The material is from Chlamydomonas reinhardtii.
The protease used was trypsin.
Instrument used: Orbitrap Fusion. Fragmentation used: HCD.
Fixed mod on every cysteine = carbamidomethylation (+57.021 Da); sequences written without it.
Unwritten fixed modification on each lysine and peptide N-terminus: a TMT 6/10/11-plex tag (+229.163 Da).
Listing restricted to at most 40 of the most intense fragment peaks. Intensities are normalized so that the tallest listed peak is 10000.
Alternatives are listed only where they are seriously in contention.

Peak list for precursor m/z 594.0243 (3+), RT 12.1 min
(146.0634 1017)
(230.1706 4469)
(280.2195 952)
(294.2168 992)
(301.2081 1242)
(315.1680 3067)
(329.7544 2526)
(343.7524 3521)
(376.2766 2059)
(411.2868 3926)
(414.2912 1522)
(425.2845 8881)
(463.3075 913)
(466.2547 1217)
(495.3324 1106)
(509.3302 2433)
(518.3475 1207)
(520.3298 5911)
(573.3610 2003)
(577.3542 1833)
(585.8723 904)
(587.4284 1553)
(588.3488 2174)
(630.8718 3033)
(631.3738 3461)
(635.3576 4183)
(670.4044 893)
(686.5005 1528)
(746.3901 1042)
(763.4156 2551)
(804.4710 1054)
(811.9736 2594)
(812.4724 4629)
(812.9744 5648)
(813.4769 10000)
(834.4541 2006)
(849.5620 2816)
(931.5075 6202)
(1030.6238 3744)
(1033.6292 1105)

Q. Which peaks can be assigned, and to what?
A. y1 at 376.28, y2 at 463.31, y3 at 520.33, y4 at 635.36, y5 at 763.42, y6 at 834.45, y7 at 931.51, y7^2+ at 466.25, b1 at 587.43, b1^2+ at 294.22, b2 at 686.50, b2^2+ at 343.75, b3 at 849.56, b3^2+ at 425.28, b5^2+ at 509.33, b6^2+ at 573.36, b7^2+ at 630.87, y5-NH3 at 746.39, p-NH3^3+ at 588.35, cleaved tag at 230.17, b7^2+ isotope at 631.37

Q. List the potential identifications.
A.
1. KVYPAQDGSK (very high)